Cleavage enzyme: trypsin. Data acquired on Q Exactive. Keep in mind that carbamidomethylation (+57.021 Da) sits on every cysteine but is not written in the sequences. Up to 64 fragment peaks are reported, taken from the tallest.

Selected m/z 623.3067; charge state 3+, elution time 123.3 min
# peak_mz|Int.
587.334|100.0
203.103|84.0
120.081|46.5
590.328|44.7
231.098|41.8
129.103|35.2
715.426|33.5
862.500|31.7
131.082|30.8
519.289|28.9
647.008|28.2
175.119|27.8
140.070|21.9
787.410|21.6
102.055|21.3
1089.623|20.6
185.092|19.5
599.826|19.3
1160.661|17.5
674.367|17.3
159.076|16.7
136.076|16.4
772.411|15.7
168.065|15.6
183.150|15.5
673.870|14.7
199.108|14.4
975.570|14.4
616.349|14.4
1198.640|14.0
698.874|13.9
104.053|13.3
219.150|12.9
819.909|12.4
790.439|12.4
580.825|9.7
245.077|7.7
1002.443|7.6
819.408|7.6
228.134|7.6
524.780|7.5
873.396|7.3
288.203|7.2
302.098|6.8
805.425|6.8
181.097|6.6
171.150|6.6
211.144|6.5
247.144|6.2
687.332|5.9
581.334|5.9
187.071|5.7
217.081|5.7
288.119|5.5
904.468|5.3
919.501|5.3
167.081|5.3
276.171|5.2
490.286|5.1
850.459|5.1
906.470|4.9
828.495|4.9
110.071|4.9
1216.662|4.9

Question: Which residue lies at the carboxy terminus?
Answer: Arginine, symbol R.

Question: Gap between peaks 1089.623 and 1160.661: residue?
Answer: The residue matching the gap of 71.038 is alanine (A), residue mass 71.037.

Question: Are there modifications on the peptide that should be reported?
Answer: Reportable modification: yes; oxidation on M5.

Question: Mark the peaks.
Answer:
  175.119 y1 +R
  490.286 y4 +MLA
  587.334 y5 +P
  715.426 y6 +K
  862.500 y7 +F
  975.570 y8 +L
  1089.623 y9 +N
  1160.661 y10 +A
  580.825 y10^2
  616.349 y11^2 +A
  673.870 y12^2 +D
  819.408 y15^2 +GSM[Oxidation]
  231.098 b2 +TE
  288.119 b3 +G
  787.410 y15-CH4SO^2
  203.103 a2
  159.076 internal-EG-CO
  187.071 internal-EG
  228.134 internal-NL
  276.171 internal-FK
  102.055 imm(E)
  104.053 imm(M)
  120.081 imm(F)
  674.367 y12^2 13C
  819.909 y15^2 13C

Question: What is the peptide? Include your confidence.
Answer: TEGSM[Oxidation]DAANLFKPMLAR, 99%

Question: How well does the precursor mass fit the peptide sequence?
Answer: Calculation gives m/z 623.3062, hence an error of +0.8 ppm.

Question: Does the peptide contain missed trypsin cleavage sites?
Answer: There are none.

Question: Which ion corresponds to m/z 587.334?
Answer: Identity of m/z 587.334: y5 - the last 5 residues (PMLAR), charge 1+.

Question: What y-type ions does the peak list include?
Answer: y1, y4, y5, y6, y7, y8, y9, y10, y11, y12 and y15.